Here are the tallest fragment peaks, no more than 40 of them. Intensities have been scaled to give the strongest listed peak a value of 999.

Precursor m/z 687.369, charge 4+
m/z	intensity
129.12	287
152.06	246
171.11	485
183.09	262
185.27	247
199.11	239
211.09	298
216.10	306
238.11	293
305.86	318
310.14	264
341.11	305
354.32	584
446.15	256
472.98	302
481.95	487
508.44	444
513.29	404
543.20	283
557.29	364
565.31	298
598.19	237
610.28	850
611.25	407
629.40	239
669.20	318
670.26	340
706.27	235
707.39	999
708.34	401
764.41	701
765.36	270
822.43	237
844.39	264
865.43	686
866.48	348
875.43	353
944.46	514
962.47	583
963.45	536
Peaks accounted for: -
Proposed sequence: not identified

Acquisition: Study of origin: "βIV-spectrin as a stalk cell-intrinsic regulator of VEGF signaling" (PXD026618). Sample from Mus musculus. The sample: material: endothelial cells; extract: phosphopeptide enrichment, Fe-NTA. Data were collected on Orbitrap Fusion Lumos. Expect fragment mass errors of up to 0.5 m/z.